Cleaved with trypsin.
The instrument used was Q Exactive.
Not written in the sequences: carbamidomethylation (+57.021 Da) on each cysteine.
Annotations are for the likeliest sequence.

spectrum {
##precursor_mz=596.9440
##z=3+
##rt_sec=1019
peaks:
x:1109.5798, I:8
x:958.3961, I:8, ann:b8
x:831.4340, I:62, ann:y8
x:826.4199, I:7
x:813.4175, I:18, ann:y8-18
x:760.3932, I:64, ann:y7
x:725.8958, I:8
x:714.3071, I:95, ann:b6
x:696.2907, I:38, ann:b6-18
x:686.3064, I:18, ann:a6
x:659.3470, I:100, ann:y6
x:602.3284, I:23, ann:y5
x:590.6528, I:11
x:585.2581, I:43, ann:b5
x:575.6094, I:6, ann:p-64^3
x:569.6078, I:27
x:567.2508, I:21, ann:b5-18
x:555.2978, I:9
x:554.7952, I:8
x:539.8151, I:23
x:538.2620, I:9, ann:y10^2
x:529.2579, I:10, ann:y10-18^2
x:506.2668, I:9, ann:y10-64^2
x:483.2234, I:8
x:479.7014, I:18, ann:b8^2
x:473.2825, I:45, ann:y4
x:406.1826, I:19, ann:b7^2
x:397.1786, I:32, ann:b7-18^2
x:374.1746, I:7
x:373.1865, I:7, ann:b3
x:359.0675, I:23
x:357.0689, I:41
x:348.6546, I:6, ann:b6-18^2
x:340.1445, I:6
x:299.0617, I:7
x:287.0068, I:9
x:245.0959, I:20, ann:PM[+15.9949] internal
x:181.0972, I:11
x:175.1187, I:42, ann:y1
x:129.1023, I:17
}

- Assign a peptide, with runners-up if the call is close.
  * ESRPDEPM[+15.9949]ATGEAQVR, 0.99

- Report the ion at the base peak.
  m/z 659.3470 is identified as y6, representing the last 6 residues (GEAQVR), charge 1+.

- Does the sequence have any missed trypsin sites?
  Missed cleavages: none.

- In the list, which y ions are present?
  y1, y4, y5, y6, y7, y8 and y10.